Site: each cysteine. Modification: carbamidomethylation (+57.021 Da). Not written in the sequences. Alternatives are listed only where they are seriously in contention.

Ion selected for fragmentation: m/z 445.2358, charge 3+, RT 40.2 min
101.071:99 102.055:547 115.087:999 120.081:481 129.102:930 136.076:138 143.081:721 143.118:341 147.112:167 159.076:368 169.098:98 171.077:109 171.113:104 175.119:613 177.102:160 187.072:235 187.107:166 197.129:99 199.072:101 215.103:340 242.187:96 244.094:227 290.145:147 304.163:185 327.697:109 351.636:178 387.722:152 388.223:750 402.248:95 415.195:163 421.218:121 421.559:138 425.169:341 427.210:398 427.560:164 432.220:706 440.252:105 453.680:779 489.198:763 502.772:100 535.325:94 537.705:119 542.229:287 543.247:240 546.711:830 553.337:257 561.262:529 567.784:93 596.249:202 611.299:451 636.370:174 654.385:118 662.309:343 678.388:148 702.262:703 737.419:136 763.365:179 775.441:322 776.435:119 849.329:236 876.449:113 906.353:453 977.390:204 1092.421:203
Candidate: ESLKLTTEQER - near certain
Modified residues: none; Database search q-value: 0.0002; Order not fixed by the main ion series: E1-L3
Peak identities:
101.071	imm Q
102.055	a1
175.119	y1
199.072	b2-H2O
304.163	y2
327.697	b6-H2O^2
415.195	y3-NH3
432.220	y3
440.252	b4-H2O
502.772	y8^2
543.247	y4-H2O
553.337	b5-H2O
561.262	y4
654.385	b6-H2O
662.309	y5
763.365	y6
876.449	y7
Likely also present: AAVDAGFCDHDR, charge 3, m/z 445.19; its peaks: b2 143.081, y2 290.145, y4 542.229, y5 702.262, y6 849.329, y7 906.353, y8 977.390, y9 1092.421

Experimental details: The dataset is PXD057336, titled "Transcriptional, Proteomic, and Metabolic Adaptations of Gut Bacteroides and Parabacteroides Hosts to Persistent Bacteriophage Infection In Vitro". The digestion used trypsin. Note that the data were acquired on Orbitrap Exploris 480 with HCD fragmentation.